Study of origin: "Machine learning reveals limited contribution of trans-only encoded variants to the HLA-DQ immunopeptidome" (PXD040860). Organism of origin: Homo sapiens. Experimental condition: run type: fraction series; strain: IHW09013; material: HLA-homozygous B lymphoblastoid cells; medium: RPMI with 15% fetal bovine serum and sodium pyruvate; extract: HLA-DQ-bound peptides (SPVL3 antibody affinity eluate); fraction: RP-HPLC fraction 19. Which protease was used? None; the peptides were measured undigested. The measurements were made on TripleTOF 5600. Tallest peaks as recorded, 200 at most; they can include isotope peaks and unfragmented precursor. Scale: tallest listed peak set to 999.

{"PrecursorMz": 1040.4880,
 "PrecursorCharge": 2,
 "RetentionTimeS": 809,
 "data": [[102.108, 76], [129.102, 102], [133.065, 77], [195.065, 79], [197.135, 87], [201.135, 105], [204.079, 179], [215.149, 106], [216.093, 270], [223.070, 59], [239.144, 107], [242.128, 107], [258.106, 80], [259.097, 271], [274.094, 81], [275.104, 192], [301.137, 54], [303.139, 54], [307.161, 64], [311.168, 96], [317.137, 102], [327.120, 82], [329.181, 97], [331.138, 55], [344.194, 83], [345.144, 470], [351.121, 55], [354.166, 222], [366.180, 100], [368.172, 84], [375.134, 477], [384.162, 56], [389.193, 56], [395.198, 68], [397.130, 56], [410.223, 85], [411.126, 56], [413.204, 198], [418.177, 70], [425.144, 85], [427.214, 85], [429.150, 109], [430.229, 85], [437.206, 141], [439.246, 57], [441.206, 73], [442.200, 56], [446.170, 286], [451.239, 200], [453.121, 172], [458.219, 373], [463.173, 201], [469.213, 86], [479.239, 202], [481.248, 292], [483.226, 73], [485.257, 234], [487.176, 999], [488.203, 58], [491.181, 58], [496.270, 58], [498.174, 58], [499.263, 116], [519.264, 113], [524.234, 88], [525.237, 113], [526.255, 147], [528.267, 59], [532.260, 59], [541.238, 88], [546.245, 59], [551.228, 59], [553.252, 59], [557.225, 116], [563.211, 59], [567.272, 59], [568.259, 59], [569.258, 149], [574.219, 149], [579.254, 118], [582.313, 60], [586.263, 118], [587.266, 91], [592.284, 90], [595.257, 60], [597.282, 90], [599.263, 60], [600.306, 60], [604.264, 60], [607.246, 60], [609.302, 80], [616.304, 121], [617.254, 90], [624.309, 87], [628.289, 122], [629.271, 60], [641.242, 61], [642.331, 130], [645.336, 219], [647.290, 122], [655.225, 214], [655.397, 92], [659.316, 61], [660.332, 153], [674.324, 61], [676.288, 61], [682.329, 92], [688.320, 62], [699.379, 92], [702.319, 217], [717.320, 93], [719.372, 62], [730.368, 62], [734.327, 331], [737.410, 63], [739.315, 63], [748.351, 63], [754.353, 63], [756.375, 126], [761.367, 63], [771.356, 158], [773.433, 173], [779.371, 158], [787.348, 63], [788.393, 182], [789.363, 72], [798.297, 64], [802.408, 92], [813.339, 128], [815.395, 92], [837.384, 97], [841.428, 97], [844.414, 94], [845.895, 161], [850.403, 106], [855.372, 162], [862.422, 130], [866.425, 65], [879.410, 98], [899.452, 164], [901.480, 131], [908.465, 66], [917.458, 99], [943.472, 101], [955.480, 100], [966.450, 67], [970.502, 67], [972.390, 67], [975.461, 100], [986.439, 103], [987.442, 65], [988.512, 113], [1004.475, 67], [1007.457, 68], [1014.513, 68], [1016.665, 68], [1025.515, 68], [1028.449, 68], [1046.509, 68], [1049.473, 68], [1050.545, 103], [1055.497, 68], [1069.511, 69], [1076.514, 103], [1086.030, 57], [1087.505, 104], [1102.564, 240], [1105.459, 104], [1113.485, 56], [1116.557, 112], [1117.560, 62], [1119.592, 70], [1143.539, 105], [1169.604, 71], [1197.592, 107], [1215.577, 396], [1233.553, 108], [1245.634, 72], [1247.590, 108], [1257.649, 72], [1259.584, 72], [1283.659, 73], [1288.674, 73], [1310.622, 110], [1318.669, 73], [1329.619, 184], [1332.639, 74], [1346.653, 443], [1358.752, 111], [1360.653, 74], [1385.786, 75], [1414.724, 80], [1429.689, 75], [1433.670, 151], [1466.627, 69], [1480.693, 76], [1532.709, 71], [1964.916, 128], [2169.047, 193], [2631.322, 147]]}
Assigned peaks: {"647.290": "y5", "734.327": "y6", "975.461": "y8", "1076.514": "y9", "1964.916": "y17", "375.134": "b3", "446.170": "b4", "574.219": "b5", "702.319": "b6", "789.363": "b7", "553.252": "b10++", "1233.553": "b11", "1346.653": "b12", "1433.670": "b13", "845.895": "b15++", "259.097": "y2-H2O", "629.271": "y5-H2O", "1360.653": "y12-H2O", "844.414": "y15-H2O++", "429.150": "b4-NH3", "771.356": "b7-H2O", "986.439": "b9-H2O", "1087.505": "b10-H2O", "1329.619": "b12-NH3", "837.384": "b15-NH3++", "216.093": "a2", "418.177": "a4", "674.324": "a6", "761.367": "a7", "311.168": "int(QIS-H2O)", "329.181": "int(QIS)", "331.138": "int(QMA)", "344.194": "int(QKS)", "345.144": "int(SQE)", "430.229": "int(STQI)", "458.219": "int(ISQE)", "987.442": "b9-H2O 13C"}
Proposed peptides: {"DQMAQKSQSTQISQELEE": "confident, 99%"}
Mods: none | Calculated mass: 2078.9426 Da | Intensity explained: 26% | From protein: Low affinity immunoglobulin epsilon Fc receptor (FCER2, P06734) | Location: 77-94 | Organism: Homo sapiens | Order not fixed by the main ion series: Q2-M3, Q8-S9, Q14-E15, L16-E18